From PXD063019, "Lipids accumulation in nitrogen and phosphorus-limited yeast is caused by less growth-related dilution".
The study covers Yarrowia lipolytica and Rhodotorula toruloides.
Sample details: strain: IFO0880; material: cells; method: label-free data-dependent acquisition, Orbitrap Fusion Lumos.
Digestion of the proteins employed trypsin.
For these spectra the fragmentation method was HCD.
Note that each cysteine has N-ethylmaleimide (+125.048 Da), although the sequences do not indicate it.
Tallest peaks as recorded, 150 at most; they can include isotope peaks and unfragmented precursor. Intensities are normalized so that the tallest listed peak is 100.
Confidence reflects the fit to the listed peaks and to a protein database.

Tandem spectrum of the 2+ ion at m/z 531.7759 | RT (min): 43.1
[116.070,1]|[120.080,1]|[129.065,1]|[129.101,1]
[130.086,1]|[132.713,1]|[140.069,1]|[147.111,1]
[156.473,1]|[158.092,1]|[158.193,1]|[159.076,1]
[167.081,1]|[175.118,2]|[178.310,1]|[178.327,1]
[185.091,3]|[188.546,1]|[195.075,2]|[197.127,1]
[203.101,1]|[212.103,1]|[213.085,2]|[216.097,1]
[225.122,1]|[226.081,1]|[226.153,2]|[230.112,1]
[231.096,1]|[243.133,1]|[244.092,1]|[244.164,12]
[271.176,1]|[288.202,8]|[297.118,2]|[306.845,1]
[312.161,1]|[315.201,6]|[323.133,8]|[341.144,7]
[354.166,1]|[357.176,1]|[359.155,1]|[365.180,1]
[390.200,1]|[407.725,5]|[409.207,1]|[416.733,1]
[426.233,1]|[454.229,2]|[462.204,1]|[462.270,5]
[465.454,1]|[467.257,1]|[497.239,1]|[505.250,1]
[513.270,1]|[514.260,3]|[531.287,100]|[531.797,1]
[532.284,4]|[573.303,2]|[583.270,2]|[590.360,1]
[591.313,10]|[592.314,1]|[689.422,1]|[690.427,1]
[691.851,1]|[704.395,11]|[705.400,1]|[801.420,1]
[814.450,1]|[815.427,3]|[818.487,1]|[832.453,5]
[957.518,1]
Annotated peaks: 244.164: y2 | 704.395: y6 | 591.313: y5 | 341.144: b3-H2O | 315.201: y3 | 462.270: y4 | 832.453: y7 | 407.725: y7-H2O++ | 815.427: y7-NH3 | 454.229: b4-H2O | 213.085: b2-H2O | 573.303: y5-H2O | 583.270: b5-H2O | 226.153: y2-H2O | 147.111: y1 | 203.101: a2 | 243.133: LE internal | 230.112: TQ internal | 129.101: y1-H2O | 231.096: b2 | 416.733: y7++ | 212.103: TQ-H2O internal | 390.200: LEF internal | 592.314: y5 13C | 467.257: y8++ | 120.080: imm. F | 225.122: LE-H2O internal | 359.155: b3 | 814.450: y7-H2O | 705.400: y6 13C | 130.086: y1-NH3
Candidate: ETQLEFAPK (prob. 0.50); alternatively ETQIEFAPK (prob. 0.50)
Precursor neutral mass: 1061.537 Da